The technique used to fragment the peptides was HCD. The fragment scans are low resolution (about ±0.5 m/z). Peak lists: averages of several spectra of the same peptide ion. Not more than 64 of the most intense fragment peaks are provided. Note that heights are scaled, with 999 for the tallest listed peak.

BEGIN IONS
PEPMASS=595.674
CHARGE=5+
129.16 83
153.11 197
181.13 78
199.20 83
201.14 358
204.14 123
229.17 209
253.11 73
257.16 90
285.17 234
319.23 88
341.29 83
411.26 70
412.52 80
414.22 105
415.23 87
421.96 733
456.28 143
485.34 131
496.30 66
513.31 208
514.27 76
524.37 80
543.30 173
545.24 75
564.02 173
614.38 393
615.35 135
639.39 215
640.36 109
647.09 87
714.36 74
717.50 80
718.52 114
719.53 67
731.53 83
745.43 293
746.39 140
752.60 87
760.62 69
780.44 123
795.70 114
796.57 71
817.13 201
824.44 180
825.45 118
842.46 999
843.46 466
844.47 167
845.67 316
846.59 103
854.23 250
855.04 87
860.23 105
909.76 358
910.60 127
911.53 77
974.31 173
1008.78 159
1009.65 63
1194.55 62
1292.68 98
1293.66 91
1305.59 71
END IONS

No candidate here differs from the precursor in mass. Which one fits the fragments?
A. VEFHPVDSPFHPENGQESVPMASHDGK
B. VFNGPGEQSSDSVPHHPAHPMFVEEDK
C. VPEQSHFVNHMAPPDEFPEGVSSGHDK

A fits best.

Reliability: confident
Ion assignments:
  129.16 y(1)-H2O
  201.14 a(2)
  204.14 y(2)
  229.17 b(2)
  257.16 b(4)++
  319.23 y(3)
  421.96 y(8)++
  456.28 y(4)
  485.34 a(4)
  513.31 b(4)
  514.27 b(4) 13C
  543.30 y(5)
  545.24 b(14)+++
  564.02 b(15)+++
  614.38 y(6)
  615.35 y(6) 13C
  647.09 b(11)++
  745.43 y(7)
  746.39 y(7) 13C
  817.13 b(14)++
  824.44 b(7)
  842.46 y(8)
  843.46 y(8) 13C
  845.67 b(15)++
  909.76 b(16)++
  911.53 b(8)
  974.31 b(17)++
  1292.68 b(11)
  1293.66 b(11) 13C